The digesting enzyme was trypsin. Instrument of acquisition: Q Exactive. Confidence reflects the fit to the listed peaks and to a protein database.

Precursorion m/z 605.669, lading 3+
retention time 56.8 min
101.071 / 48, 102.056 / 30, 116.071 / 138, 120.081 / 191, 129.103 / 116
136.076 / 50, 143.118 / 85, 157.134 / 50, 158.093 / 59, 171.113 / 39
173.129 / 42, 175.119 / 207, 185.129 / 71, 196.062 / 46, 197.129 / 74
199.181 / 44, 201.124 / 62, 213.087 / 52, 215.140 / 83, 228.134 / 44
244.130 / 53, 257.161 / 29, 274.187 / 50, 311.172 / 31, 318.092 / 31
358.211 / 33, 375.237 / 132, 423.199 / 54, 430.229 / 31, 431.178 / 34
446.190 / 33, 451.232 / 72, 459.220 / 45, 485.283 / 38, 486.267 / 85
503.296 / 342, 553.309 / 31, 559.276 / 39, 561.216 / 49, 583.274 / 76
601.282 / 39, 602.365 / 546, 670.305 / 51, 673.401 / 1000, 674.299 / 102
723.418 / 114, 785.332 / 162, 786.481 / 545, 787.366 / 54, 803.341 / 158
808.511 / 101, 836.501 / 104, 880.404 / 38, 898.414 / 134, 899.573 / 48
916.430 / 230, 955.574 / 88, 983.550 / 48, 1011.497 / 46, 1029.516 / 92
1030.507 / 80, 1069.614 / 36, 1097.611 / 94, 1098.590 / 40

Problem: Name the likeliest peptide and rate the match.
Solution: {"EIDKDSDLLLAVQTVR": 0.99}

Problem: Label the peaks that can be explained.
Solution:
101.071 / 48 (Imm-Q), 102.056 / 30 (a1), 116.071 / 138 (none), 120.081 / 191 (none), 129.103 / 116 (none)
136.076 / 50 (none), 143.118 / 85 (internal-AV-CO), 157.134 / 50 (internal-LA-CO), 158.093 / 59 (y1-NH3), 171.113 / 39 (internal-AV)
173.129 / 42 (internal-TV-CO), 175.119 / 207 (y1), 185.129 / 71 (internal-LA), 196.062 / 46 (none), 197.129 / 74 (none)
199.181 / 44 (none), 201.124 / 62 (internal-TV), 213.087 / 52 (none), 215.140 / 83 (a2), 228.134 / 44 (internal-VQ)
244.130 / 53 (internal-DK), 257.161 / 29 (y2-NH3), 274.187 / 50 (y2), 311.172 / 31 (none), 318.092 / 31 (internal-DSD)
358.211 / 33 (y3-NH3), 375.237 / 132 (y3), 423.199 / 54 (none), 430.229 / 31 (none), 431.178 / 34 (internal-DSDL)
446.190 / 33 (internal-DKDS), 451.232 / 72 (none), 459.220 / 45 (none), 485.283 / 38 (y4-H2O), 486.267 / 85 (y4-NH3)
503.296 / 342 (y4), 553.309 / 31 (none), 559.276 / 39 (none), 561.216 / 49 (none), 583.274 / 76 (b5-H2O)
601.282 / 39 (b5), 602.365 / 546 (y5), 670.305 / 51 (b6-H2O), 673.401 / 1000 (y6), 674.299 / 102 (none)
723.418 / 114 (none), 785.332 / 162 (b7-H2O), 786.481 / 545 (y7), 787.366 / 54 (none), 803.341 / 158 (b7)
808.511 / 101 (none), 836.501 / 104 (none), 880.404 / 38 (none), 898.414 / 134 (b8-H2O), 899.573 / 48 (y8)
916.430 / 230 (b8), 955.574 / 88 (none), 983.550 / 48 (none), 1011.497 / 46 (b9-H2O), 1029.516 / 92 (b9)
1030.507 / 80 (none), 1069.614 / 36 (none), 1097.611 / 94 (none), 1098.590 / 40 (none)

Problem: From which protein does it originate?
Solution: ATP-binding cassette domain-containing protein (FUT82_12465, A0AAE6M8A9, Treponema phagedenis), residues 367 to 382.

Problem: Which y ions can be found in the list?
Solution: y1, y2, y3, y4, y5, y6, y7 and y8.

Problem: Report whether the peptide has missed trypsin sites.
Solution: 1, located after K4.